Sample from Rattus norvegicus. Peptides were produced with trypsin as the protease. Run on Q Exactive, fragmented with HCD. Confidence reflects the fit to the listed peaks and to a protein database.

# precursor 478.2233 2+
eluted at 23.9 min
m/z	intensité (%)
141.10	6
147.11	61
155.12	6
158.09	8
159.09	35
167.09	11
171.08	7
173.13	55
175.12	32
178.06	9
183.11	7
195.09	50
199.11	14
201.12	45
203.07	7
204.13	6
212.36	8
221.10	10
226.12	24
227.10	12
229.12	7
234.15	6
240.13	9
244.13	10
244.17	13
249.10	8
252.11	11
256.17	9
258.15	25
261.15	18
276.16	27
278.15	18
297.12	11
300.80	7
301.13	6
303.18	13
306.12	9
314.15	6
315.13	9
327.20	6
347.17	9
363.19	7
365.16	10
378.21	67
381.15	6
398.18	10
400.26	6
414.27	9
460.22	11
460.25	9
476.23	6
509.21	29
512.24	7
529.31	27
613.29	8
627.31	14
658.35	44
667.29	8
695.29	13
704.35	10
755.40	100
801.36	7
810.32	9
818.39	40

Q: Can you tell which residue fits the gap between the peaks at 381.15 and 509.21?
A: A gap of 128.06 fits glutamine (Q), residue mass 128.06.

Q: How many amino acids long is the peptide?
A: It has 8 residues.

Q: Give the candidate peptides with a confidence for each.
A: HGEGQWNK, 0.99

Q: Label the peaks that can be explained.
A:
| m/z | ion |
|---|---|
| 147.11 | y1+ |
| 159.09 | imm. W |
| 167.09 | a2+ |
| 195.09 | b2+ |
| 244.13 | y2-NH3+ |
| 261.15 | y2+ |
| 306.12 | b3-H2O+ |
| 381.15 | b4+ |
| 509.21 | b5+ |
| 667.29 | a6+ |
| 695.29 | b6+ |
| 801.36 | y7-NH3+ |

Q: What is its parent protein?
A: Phosphoglycerate mutase (Bpgm, Q7TP58), residues 11 to 18.

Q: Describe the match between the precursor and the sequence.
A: m/z (calc) = 478.2227; error = +1.3 ppm.